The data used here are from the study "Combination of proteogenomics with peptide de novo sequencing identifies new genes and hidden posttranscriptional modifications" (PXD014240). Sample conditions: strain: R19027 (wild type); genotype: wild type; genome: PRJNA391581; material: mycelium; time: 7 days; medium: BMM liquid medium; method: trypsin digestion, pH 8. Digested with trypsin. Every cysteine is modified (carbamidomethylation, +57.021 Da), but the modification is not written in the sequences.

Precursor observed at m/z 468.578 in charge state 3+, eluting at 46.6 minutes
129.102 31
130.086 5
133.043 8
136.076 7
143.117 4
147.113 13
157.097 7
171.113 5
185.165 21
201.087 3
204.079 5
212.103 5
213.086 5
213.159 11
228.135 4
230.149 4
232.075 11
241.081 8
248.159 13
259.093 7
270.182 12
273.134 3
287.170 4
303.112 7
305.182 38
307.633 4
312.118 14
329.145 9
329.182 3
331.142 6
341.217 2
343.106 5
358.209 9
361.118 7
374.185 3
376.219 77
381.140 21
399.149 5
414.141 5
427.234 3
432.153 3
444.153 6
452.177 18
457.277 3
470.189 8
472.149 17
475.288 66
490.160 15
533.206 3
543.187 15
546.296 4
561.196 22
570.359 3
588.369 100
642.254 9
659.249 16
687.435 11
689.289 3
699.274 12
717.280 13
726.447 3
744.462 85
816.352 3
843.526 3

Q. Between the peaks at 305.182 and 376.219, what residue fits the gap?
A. The difference is 71.037, which corresponds to alanine (A), residue mass 71.037.

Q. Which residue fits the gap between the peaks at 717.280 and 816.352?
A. It works out to 99.072, which fits valine (V) (residue mass 99.068).

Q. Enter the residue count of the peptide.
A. 14 amino acid residues.

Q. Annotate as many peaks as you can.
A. y1 = 147.113, y2 = 248.159, y3 = 305.182, y4 = 376.219, y5 = 475.288, y6 = 588.369, y7 = 687.435, y8 = 744.462, y9 = 843.526, b2 = 259.093, b4 = 490.160, b5 = 561.196, b7 = 717.280, b8 = 816.352, y1-H2O = 129.102, y1-NH3 = 130.086, y2-H2O = 230.149, y3-H2O = 287.170, y4-H2O = 358.209, y5-H2O = 457.277, y6-H2O = 570.359, y8-H2O = 726.447, b2-H2O = 241.081, b3-H2O = 312.118, b4-H2O = 472.149, b5-H2O = 543.187, b6-H2O = 642.254, b7-H2O = 699.274, a5 = 533.206, a7 = 689.289, int. AV-CO = 143.117, int. VG = 157.097, int. AV = 171.113, int. VL-CO = 185.165, int. EA = 201.087, int. AC-CO = 204.079, int. VL = 213.159, int. AVG = 228.135, int. AC = 232.075, int. GVL = 270.182, int. ACA = 303.112, int. VAGT = 329.182, int. CAV = 331.142, int. LVAG = 341.217, int. EAC-H2O = 343.106, int. EAC = 361.118, int. EACA = 432.153, C(cam) immonium = 133.043

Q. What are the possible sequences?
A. EEACAVGVLVAGTK, probability 99%

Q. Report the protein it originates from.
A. Translation machinery-associated protein 20 (SMACR_03761, A0A8S8ZH57), residues 178 to 191.